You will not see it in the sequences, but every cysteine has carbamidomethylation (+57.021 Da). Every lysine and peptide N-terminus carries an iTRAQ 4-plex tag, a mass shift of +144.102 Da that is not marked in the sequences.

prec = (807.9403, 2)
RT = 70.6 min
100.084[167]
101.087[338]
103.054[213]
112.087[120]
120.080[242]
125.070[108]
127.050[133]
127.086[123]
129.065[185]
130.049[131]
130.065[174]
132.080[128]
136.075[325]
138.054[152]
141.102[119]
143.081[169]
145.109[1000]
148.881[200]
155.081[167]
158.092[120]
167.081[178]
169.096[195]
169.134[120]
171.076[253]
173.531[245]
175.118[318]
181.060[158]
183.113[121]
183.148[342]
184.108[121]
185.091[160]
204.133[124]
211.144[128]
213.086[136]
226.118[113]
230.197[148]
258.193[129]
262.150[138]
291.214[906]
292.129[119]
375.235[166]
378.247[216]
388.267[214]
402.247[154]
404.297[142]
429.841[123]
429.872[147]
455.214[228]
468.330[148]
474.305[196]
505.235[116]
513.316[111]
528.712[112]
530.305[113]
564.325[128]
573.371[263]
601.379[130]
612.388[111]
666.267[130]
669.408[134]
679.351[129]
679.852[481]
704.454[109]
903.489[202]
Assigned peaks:
y1 +R 175.118
y2 +S 262.150
y3 +L 375.235
y4 +V 474.305
y5 +V 573.371
y9 903.489
y13^2 679.351
b1 +I 258.193
b3 +PI 468.330
y1-17 158.092
a1 230.197
imm(R-17) 112.087
intact tag 145.109
Best match: IPIEDGSGEVVLSR, firm
Molecular formula: C67[13C]3H119N18[15N]O24
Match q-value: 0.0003
Species: Homo sapiens
Measured neutral mass: 1613.866 Da
Stretches of unproven order: P2-I3, E4-D5, G6-E9

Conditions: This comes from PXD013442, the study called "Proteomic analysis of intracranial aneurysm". The sample under study is from Homo sapiens. Digestion was done with trypsin. Mass spectrometer: LTQ Orbitrap. Fragmentation method: HCD.